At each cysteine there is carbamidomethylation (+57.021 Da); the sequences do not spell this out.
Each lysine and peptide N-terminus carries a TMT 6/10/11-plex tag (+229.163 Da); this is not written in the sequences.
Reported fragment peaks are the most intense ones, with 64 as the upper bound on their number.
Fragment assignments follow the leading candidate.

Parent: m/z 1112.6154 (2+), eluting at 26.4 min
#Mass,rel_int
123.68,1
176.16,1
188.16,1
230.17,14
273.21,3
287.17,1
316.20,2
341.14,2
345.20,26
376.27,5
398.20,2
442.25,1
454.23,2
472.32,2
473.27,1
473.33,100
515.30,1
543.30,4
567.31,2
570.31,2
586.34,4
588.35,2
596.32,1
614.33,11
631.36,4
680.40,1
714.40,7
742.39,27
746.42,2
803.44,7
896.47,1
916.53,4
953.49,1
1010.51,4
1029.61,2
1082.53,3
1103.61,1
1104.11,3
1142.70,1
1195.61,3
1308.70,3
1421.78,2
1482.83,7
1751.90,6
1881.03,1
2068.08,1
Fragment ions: y(1) 376.27, y(2) 473.33, y(3) 588.35, y(5) 746.42, y(6) 803.44, y(7) 916.53, y(8) 1029.61, y(9) 1142.70, y(13) 1482.83, b(1) 345.20, b(2) 442.25, b(3) 543.30, b(4) 614.33, b(5) 742.39, b(7) 896.47, b(8) 953.49, b(9) 1082.53, b(10) 1195.61, b(11) 1308.70, b(12) 1421.78, b(16) 1751.90, b(4)-H2O 596.32, a(3) 515.30, a(4) 586.34, a(5) 714.40, p-H2O++ 1103.61, p-NH3++ 1104.11, internal PGGE 341.14, internal PTAQ 398.20, internal PGGEL 454.23, internal PGGELL 567.31, cleaved tag 230.17
Top hit: DPTAQPGGELLLGGTDPK
Match probability: 99%
Elemental formula: C92[13C]8H164N22[15N]2O32
Monoisotopic mass: 2223.2153 Da
Precursor mass error: +0.4 ppm
Matched intensity: 91%
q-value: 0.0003
Precursor neutral mass: 2223.216 Da
Residues whose order the peaks leave open: P6-G7, G14-T15

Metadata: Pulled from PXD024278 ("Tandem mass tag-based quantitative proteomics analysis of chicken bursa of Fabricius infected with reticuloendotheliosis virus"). The analysed material came from Gallus gallus. The sample: strain: specific-pathogen-free chicken; material: bursa of Fabricius; fraction: 8. The enzyme used for digestion was trypsin. How were the spectra acquired? On Q Exactive Plus, using HCD.